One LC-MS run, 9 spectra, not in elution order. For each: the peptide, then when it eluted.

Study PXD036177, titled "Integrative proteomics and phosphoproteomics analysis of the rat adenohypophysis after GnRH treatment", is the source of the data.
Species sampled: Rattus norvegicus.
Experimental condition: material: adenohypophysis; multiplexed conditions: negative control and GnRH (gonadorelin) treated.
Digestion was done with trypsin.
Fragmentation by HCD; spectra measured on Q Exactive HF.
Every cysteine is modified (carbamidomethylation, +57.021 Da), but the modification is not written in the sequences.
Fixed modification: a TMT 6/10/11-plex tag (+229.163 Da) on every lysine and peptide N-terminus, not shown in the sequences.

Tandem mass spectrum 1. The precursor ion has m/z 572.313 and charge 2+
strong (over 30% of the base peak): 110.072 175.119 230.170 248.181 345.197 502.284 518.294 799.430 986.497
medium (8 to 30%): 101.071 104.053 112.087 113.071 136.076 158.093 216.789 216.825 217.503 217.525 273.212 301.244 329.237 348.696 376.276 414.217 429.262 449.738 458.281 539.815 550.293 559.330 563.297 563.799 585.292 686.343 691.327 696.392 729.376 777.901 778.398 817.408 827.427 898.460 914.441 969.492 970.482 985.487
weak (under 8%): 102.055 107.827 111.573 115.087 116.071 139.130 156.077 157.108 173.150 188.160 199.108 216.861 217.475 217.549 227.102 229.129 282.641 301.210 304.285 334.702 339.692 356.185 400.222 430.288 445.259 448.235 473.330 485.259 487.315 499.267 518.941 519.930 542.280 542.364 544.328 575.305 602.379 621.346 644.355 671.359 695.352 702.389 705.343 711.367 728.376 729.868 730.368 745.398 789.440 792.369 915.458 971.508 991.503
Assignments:
175.119	y1 +R
448.235	y4 +MAA
585.292	y5 +H
686.343	y6 +T
799.430	y7 +L
400.222	y7^2
345.197	b1 +D
458.281	b2 +L
559.330	b3 +T
696.392	b4 +H
348.696	b4^2
827.427	b5 +M
414.217	b5^2
898.460	b6 +A
449.738	b6^2
969.492	b7 +A
485.259	b7^2
157.108	y1-H2O
158.093	y1-NH3
229.129	y2-NH3
339.692	b4-H2O^2
430.288	a2
563.297	prec-H2O^2
563.799	prec-NH3^2
104.053	immonium M
110.072	immonium H
112.087	immonium R-NH3
230.170	whole tag
Likeliest peptide: DLTHMAAR [almost certain, 99%]
RT: 19.2 min

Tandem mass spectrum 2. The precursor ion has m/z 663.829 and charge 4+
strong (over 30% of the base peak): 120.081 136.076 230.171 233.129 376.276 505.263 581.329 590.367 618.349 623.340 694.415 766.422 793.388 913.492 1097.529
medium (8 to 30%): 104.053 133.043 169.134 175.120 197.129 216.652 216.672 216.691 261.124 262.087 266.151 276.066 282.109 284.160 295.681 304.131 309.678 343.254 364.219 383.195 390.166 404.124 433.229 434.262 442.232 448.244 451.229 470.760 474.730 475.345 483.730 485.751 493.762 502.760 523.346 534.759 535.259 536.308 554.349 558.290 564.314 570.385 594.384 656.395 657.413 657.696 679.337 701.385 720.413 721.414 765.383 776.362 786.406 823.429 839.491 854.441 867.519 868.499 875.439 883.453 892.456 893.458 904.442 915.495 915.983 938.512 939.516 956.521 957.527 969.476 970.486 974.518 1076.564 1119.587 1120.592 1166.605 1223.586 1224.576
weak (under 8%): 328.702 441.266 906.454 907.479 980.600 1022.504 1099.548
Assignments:
376.276	y1 +K
536.308	y2 +C
623.340	y3 +S
786.406	y4 +Y
883.453	y5 +P
442.232	y5^2
970.486	y6 +S
485.751	y6^2
1166.605	y8 +PV
434.262	b2 +GF
581.329	b3 +F
694.415	b4 +I
854.441	b5 +C
969.476	b6 +D
1097.529	b7 +Q
433.229	y5-H2O^2
266.151	internal-PVS-H2O
284.160	internal-PVS
390.166	internal-PYE
404.124	internal-CDQ
120.081	immonium F
133.043	immonium C(cam)
136.076	immonium Y
230.171	whole tag
Likeliest peptide: GFFICDQPYEPVSPYSCK [almost certain, 99%]
Another precursor seems to contribute: LANQAADYFGDAFK [z=3] - y2 523.346, y3 594.384, b4 656.395, b7 913.492, b8 1076.564
RT: 47.9 min

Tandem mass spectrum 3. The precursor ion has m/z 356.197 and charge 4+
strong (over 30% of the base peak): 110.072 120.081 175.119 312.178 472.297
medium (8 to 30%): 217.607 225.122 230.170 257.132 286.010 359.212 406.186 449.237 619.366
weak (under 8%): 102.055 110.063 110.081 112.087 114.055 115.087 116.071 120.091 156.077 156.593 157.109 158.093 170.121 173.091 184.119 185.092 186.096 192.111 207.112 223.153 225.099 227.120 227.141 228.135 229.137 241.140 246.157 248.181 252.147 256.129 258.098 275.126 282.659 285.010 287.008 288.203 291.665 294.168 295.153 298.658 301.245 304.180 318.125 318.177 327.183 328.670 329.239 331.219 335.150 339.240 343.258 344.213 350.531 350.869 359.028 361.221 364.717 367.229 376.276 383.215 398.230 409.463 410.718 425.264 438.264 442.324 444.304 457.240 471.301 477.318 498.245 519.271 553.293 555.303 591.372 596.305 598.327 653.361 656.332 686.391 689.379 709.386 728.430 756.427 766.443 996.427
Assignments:
175.119	y1 +R
335.150	y2 +C
406.186	y3 +A
519.271	y4 +L
656.332	y5 +H
328.670	y5^2
344.213	b2 +GG
241.140	b3^2 +H
291.665	b4^2 +T
653.361	b5 +A
327.183	b5^2
766.443	b6 +L
157.109	y1-H2O
158.093	y1-NH3
318.125	y2-NH3
282.659	b4-H2O^2
318.177	b5-H2O^2
110.072	immonium H
112.087	immonium R-NH3
230.170	whole tag
Likeliest peptide: GGHTALHLACR [almost certain, 99%]
RT: 13.3 min

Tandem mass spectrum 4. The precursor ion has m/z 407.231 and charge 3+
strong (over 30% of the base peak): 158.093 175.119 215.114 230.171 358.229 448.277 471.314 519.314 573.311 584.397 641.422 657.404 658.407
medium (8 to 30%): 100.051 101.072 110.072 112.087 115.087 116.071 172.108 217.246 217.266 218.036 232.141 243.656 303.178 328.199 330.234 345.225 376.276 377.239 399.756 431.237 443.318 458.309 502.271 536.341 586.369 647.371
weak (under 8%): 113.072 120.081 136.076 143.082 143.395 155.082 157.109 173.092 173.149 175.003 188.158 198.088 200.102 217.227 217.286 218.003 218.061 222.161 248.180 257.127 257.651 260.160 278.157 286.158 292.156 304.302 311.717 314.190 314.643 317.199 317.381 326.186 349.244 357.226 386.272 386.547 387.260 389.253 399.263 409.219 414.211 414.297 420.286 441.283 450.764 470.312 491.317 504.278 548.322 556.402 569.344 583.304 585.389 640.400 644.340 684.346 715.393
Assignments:
175.119	y1 +R
303.178	y2 +Q
431.237	y3 +Q
502.271	y4 +A
573.311	y5 +A
377.239	b1 +F
448.277	b2 +A
519.314	b3 +A
647.371	b4 +Q
157.109	y1-H2O
158.093	y1-NH3
414.211	y3-NH3
684.346	y6-NH3
349.244	a1
420.286	a2
491.317	a3
101.072	immonium Q
112.087	immonium R-NH3
120.081	immonium F
230.171	whole tag
Likeliest peptide: FAAQAAQQR [almost certain, 99%]
RT: 18.3 min

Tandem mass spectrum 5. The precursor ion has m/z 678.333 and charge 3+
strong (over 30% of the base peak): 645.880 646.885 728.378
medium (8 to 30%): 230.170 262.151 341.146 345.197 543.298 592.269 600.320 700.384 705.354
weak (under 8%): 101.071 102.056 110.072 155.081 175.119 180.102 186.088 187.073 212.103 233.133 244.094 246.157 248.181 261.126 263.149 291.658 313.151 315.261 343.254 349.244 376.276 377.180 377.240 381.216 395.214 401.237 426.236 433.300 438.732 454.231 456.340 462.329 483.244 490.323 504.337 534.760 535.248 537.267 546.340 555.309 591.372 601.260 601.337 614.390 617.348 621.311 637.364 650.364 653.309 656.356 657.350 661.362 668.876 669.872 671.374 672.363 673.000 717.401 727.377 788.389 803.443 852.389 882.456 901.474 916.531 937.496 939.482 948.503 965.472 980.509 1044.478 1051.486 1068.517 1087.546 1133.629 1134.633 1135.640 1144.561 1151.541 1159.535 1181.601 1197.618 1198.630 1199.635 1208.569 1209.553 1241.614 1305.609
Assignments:
175.119	y1 +R
262.151	y2 +S
377.180	y3 +D
535.248	y5 +GT
592.269	y6 +G
705.354	y7 +L
852.389	y8 +M[+15.9949]
965.472	y9 +L
483.244	y9^2
1151.541	y11 +GE
1208.569	y12 +G
1305.609	y13 +P
653.309	y13^2
345.197	b1 +D
543.298	b3 +PT
600.320	b4 +G
728.378	b5 +Q
882.456	b7 +PG
939.482	b8 +G
1068.517	b9 +E
1181.601	b10 +L
788.389	y8-CH4SO
901.474	y9-CH4SO
1087.546	y11-CH4SO
1144.561	y12-CH4SO
1241.614	y13-CH4SO
621.311	y13-CH4SO^2
1051.486	b9-NH3
700.384	a5
212.103	internal-PGG
244.094	internal-GGE
341.146	internal-PGGE
454.231	internal-PGGEL
101.071	immonium Q
102.056	immonium E
230.170	whole tag
Likeliest peptide: DPTGQPGGELM[+15.9949]LGGTDSR [almost certain, 99%]
RT: 29.6 min

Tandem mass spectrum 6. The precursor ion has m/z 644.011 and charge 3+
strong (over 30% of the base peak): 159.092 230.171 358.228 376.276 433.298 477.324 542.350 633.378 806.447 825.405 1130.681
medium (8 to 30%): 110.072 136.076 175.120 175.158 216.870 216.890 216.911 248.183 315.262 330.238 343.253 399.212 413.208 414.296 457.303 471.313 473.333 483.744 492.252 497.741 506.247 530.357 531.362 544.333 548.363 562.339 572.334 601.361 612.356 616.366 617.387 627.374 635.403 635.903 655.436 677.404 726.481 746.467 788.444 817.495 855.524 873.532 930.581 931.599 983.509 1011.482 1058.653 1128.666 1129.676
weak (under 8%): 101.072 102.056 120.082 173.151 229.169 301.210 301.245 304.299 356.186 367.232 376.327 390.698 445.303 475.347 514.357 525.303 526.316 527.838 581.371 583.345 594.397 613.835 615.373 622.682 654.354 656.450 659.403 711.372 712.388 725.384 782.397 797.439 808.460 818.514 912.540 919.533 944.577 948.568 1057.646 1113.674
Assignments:
376.276	y1 +K
477.324	y2 +T
548.363	y3 +A
677.404	y4 +E
806.447	y5 +E
919.533	y6 +I
782.397	y12^2
367.232	b1 +H
525.303	b3 +SA
711.372	b5 +EG
356.186	b5^2
825.405	b6 +N
413.208	b6^2
1011.482	b7 +W
506.247	b7^2
530.357	y3-H2O
659.403	y4-H2O
788.444	y5-H2O
497.741	b7-NH3^2
102.056	immonium E
110.072	immonium H
159.092	immonium W
230.171	whole tag
Likeliest peptide: HSAEGNWIEEATK [almost certain, 99%]
RT: 31.6 min

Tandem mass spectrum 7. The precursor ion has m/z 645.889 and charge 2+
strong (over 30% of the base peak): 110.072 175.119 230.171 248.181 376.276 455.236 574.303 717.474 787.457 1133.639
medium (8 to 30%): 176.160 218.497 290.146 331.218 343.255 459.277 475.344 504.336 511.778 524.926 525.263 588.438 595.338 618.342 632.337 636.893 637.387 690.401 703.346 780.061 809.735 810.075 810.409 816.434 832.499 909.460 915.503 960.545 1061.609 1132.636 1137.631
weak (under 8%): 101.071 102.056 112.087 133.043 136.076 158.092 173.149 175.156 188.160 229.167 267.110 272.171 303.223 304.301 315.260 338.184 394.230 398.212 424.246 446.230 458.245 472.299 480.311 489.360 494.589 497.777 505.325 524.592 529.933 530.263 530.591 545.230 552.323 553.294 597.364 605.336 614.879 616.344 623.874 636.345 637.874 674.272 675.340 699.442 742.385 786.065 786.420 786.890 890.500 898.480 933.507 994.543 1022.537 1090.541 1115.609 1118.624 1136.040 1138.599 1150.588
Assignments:
376.276	y1 +K
475.344	y2 +V
717.474	y4 +EL
832.499	y5 +D
331.218	b1 +T
459.277	b2 +Q
574.303	b3 +D
703.346	b4 +E
816.434	b5 +L
915.503	b6 +V
898.480	b6-NH3
303.223	a1
101.071	immonium Q
102.056	immonium E
230.171	whole tag
Likeliest peptide: TQDELVK [almost certain, 99%]
RT: 25.5 min

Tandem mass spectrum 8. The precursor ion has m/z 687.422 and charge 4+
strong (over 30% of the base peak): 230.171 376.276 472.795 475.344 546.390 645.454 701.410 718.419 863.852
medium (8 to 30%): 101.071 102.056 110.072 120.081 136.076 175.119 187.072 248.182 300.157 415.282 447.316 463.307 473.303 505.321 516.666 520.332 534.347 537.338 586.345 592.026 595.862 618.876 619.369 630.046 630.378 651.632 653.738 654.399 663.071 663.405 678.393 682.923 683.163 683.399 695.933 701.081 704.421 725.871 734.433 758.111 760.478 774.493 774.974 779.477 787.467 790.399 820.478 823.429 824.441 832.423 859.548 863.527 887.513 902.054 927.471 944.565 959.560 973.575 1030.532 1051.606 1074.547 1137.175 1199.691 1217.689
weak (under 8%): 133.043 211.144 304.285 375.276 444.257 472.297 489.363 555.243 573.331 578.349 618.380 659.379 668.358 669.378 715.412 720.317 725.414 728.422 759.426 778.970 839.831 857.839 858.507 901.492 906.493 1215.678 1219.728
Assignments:
376.276	y1 +K
475.344	y2 +V
546.390	y3 +A
645.454	y4 +V
760.478	y5 +D
859.548	y6 +V
973.575	y7 +N
1199.691	y9 +PE
778.970	y10^2 +K
902.054	y12^2 +FV
959.560	y13^2 +D
415.282	b3^2 +KLE
472.795	b4^2 +D
595.862	b6^2 +FV
774.493	b7^2 +K
516.666	b7^3
592.026	b9^3 +PE
630.046	b10^3 +N
663.071	b11^3 +V
1051.606	b12^2 +D
701.410	b12^3
734.433	b13^3 +V
758.111	b14^3 +A
682.923	prec-H2O^4
683.163	prec-NH3^4
555.243	internal-PENVD
102.056	immonium E
120.081	immonium F
230.171	whole tag
630.378	b10^3 iso1
663.405	b11^3 iso1
779.477	y10^2 iso1
Likeliest peptide: KLEDFVKPENVDVAVK [almost certain, 99%]
RT: 44.3 min

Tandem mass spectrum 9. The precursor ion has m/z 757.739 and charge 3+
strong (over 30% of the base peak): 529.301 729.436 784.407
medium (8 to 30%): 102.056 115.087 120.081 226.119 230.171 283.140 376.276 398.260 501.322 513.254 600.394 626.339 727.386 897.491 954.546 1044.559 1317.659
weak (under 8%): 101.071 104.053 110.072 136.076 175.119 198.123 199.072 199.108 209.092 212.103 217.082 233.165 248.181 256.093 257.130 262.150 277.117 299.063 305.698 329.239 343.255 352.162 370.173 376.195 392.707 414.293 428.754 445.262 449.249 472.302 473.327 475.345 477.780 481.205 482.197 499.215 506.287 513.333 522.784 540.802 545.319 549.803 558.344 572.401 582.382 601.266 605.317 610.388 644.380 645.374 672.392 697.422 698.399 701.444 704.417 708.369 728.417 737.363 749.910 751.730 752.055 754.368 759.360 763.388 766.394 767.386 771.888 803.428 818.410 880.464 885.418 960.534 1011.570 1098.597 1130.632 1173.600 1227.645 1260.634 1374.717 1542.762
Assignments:
175.119	y1 +R
262.150	y2 +S
376.195	y3 +N
513.254	y4 +H
257.130	y4^2
626.339	y5 +I
727.386	y6 +T
784.407	y7 +G
392.707	y7^2
897.491	y8 +L
449.249	y8^2
1044.559	y9 +F
522.784	y9^2
1173.600	y10 +E
1260.634	y11 +S
1317.659	y12 +G
1542.762	y14 +PQ
771.888	y14^2
343.255	b1 +L
414.293	b2 +A
501.322	b3 +S
600.394	b4 +V
729.436	b5 +E
954.546	b7 +PQ
1011.570	b8 +G
1098.597	b9 +S
1227.645	b10 +E
1374.717	b11 +F
766.394	y7-H2O
767.386	y7-NH3
880.464	y8-NH3
582.382	b4-H2O
473.327	a3
572.401	a4
701.444	a5
751.730	prec-H2O^3
752.055	prec-NH3^3
198.123	internal-PQ-CO
199.072	internal-SE-H2O
217.082	internal-SE
226.119	internal-PQ
277.117	internal-EF
283.140	internal-PQG
370.173	internal-PQGS
499.215	internal-PQGSE
101.071	immonium Q
102.056	immonium E
110.072	immonium H
120.081	immonium F
230.171	whole tag
Likeliest peptide: LASVEPQGSEFLGTIHNSR [almost certain, 99%]
RT: 42.2 min